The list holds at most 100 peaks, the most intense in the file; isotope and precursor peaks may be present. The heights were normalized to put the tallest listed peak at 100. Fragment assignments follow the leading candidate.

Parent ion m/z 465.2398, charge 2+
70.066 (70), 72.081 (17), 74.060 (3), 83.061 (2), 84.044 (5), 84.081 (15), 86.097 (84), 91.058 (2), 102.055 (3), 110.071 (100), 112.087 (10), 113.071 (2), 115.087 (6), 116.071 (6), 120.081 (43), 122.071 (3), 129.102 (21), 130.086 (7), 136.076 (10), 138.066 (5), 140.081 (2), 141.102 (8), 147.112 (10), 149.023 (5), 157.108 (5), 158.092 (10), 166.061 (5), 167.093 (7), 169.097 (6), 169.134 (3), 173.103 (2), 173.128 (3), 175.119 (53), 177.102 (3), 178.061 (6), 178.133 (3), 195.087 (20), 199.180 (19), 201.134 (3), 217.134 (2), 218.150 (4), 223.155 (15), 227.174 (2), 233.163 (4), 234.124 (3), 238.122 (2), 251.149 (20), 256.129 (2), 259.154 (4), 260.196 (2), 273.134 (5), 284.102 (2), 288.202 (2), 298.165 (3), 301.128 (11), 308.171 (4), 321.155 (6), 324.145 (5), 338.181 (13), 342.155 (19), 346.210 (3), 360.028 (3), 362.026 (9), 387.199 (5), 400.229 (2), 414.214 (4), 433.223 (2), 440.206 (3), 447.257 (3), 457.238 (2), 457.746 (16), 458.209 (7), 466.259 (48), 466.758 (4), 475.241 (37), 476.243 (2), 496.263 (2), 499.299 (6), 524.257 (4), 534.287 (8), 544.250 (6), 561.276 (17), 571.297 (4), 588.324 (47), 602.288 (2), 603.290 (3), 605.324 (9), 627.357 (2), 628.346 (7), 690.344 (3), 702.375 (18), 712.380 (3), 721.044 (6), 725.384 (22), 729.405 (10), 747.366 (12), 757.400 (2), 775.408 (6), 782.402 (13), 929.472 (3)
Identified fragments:
imm L/I 86.097
imm H 110.071
imm R-17 112.087
imm F 120.081
imm Y 136.076
y1-18 157.108
y1-17 158.092
internal-GH-28 167.093
y1 175.119
a2 177.102
internal-GH 195.087
internal-HL-28 223.155
internal-HL 251.149
internal-HY-28 273.134
internal-HY 301.128
internal-GHL 308.171
y2-17 321.155
b3-18 324.145
y2 338.181
b3 342.155
internal-LHY 414.214
y3-17 458.209
y3 475.241
y3+i 476.243
y4-17 571.297
y4 588.324
y5 725.384
y6 782.402
parent 929.472
Best candidate: FGHLHYR, near certain, 99%
Modifications: none
Monoisotopic mass: 928.4668 Da
Share of listed intensity explained: 54%
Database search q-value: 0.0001
Residues whose order the peaks leave open: none

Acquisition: The sample comes from Schistosoma mansoni. Sample conditions: material: male head; time: adult, 45 days after mouse infection; sex: male. The digestion used trypsin.